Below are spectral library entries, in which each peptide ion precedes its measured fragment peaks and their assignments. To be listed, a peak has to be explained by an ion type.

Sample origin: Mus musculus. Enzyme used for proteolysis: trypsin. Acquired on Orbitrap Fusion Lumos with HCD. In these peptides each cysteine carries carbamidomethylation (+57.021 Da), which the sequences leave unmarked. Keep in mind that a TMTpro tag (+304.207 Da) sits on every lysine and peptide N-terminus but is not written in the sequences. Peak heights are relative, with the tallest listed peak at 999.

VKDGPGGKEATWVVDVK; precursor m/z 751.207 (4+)
1. 305.215/321 cleaved tag
2. 404.283/281 b1
3. 418.796/99 b2^2+
4. 451.320/999 y1
5. 476.310/947 b3^2+
6. 504.821/122 b4^2+
7. 550.389/891 y2
8. 594.365/122 b9^3+
9. 618.043/246 b10^3+
10. 651.725/506 b11^3+
11. 665.416/940 y3
12. 713.752/532 b12^3+
13. 746.774/610 b13^3+
14. 746.949/144 p-17^4+
15. 764.485/945 y4
16. 779.797/186 b14^3+
17. 818.141/347 b15^3+
18. 863.554/366 y5
19. 951.613/346 b3
20. 977.079/152 b11^2+
21. 1026.093/372 y14^2+
22. 1049.631/241 y6
23. 1150.685/100 y7
24. 1221.715/106 y8
25. 1226.712/114 b15^2+
Confidence in the match: 0.90

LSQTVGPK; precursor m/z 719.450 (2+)
1. 305.214/347 cleaved tag
2. 390.303/188 a1
3. 418.298/499 b1
4. 451.320/180 y1
5. 505.330/180 b2
6. 548.373/468 y2
7. 587.383/37 y3-18
8. 605.394/999 y3
9. 615.376/52 b3-18
10. 633.389/228 b3
11. 704.463/246 y4
12. 706.439/57 a4
13. 710.446/33 p-18^2+
14. 716.426/87 b4-18
15. 734.437/430 b4
16. 805.510/319 y5
17. 815.495/128 b5-18
18. 833.504/358 b5
19. 890.530/220 b6
20. 916.538/39 y6-17
21. 933.571/50 y6
22. 1020.604/214 y7
Confidence in the match: 0.99

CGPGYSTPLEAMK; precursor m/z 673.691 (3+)
1. 104.053/29 imm M
2. 136.076/564 imm Y
3. 155.082/41 GP internal
4. 183.149/543 PL-28 internal
5. 201.087/33 EA internal
6. 211.144/427 PL internal
7. 243.134/66 LE internal
8. 291.684/34 y2^2+
9. 305.215/113 cleaved tag
10. 312.192/61 TPL internal
11. 314.172/43 LEA internal
12. 340.187/397 PLE internal
13. 411.224/177 PLEA internal
14. 437.251/36 a1
15. 441.236/30 TPLE internal
16. 451.320/999 y1
17. 465.246/291 b1
18. 496.793/113 y6^2+
19. 522.267/543 b2
20. 582.361/801 y2
21. 653.399/756 y3
22. 676.342/897 b4
23. 764.431/125 y4-18
24. 782.442/511 y4
25. 811.411/210 a5
26. 839.405/454 b5
27. 895.527/141 y5
28. 898.445/52 a6
29. 908.427/212 b6-18
30. 926.438/268 b6
31. 992.578/308 y6
32. 999.490/130 a7
33. 1009.475/324 b7-18
34. 1027.486/496 b7
Confidence in the match: 0.99